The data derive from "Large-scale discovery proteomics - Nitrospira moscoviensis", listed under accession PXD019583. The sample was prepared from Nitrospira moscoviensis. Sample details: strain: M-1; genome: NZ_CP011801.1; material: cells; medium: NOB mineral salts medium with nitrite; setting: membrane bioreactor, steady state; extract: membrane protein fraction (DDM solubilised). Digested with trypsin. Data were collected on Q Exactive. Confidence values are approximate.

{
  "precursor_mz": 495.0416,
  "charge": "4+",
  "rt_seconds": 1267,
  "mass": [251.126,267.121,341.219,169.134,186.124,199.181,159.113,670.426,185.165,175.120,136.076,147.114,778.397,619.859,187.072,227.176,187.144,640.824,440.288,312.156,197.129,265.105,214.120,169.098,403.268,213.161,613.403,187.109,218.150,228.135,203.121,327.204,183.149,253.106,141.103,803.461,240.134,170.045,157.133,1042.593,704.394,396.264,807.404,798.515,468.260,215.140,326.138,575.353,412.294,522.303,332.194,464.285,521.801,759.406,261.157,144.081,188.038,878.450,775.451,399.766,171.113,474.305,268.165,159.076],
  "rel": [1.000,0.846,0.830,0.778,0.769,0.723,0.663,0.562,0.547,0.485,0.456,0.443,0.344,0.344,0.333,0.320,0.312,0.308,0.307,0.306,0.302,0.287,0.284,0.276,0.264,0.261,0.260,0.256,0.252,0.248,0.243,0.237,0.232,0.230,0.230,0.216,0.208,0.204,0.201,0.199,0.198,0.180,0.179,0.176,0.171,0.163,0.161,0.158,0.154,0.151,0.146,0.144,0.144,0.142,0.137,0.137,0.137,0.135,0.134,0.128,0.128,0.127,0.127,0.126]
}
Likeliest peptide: LINVLGEPVDEKGPIK[Carbamidomethyl]AK
Est. probability: 85%
Runners-up: something unlisted [15%]
Mods: carbamidomethylation on K16
Formula: C89H153N23O27
Share of listed intensity explained: 33%
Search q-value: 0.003
Source protein: ATP synthase subunit beta (atpD, A0A0K2G7Z8)
Protein positions: 96-113
Observed mass: 1976.137 Da
Residues the ladder does not order: L5-E7, P8-V9, P14-I15
Ion assignments:
b3: 341.22
a2: 199.18
y6: 670.43
y1: 147.11
y11++: 619.86
b2: 227.18
b4: 440.29
int(PVD): 312.16
y3: 403.27
y5: 613.40
y2: 218.15
y6-NH3++: 327.20
y9: 1042.59
int(PIK[Carbamidomethyl]): 396.26
y7: 798.52
a4: 412.29
y9++ 13C: 522.30
y8++: 464.29
y9++: 521.80
y7++: 399.77
int(GPI): 268.17